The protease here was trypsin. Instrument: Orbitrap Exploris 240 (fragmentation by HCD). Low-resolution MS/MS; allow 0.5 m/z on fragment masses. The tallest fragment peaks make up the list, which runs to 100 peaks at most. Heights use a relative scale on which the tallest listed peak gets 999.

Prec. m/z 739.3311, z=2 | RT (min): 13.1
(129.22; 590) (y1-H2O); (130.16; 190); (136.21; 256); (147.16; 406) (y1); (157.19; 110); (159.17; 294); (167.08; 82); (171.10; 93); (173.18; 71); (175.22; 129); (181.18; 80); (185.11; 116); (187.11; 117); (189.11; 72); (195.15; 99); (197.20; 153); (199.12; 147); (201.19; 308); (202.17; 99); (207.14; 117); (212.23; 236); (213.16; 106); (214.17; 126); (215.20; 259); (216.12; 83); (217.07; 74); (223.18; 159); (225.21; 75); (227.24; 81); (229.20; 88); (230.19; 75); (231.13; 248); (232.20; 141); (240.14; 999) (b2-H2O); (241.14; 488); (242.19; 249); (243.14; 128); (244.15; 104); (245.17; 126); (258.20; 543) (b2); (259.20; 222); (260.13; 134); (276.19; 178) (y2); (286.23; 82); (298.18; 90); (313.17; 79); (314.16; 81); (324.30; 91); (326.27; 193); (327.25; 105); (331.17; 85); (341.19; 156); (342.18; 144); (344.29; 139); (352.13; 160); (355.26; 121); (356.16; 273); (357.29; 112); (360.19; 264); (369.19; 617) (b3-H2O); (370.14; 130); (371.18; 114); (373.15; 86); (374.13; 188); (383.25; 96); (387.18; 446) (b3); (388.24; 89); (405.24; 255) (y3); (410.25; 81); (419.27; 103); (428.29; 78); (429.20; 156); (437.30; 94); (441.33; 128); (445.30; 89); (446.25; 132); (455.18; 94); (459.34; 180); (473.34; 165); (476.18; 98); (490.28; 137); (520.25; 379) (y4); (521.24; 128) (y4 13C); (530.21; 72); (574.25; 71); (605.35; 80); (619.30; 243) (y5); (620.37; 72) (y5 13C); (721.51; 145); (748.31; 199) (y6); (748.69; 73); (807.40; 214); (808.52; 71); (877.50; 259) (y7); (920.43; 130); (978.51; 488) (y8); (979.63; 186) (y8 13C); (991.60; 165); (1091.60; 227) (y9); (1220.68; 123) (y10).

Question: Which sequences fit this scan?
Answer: EQEITEEVDEEK
Assignment confidence: very high, 99%

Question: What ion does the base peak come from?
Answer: You are looking at b2-H2O at m/z 240.14, which corresponds to the first 2 residues (EQ), charge 1+ after loss of water.

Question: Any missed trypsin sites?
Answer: No missed cleavages.

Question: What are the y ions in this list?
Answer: y1, y2, y3, y4, y5, y6, y7, y8, y9 and y10.